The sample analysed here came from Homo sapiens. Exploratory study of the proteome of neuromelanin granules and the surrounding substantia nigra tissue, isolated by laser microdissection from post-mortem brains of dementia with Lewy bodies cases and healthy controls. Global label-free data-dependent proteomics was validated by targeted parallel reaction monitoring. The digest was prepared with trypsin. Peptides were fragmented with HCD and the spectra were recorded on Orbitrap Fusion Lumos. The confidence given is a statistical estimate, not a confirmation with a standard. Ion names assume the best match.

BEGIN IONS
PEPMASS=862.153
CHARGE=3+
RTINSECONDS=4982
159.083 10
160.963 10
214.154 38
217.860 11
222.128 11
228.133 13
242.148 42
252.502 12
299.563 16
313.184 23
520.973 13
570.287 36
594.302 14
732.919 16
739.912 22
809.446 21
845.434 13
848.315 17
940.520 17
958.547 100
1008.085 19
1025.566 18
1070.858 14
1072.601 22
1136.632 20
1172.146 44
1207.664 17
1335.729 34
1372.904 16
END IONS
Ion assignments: y17++ at 958.547, y21++ at 1172.146, b2+ at 242.148, a2+ at 214.154, b5+ at 570.287, y12+ at 1335.729, b3+ at 313.184, y19++ at 1072.601, y20++ at 1136.632, y18++ at 1008.085, y9+ at 1025.566, y22++ at 1207.664
Rank 1: [Carbamidomethyl]-IAAQEVPIEIKPVNPSPLSQLQR
Est. probability: 0.35
Alternatives: other, 0.65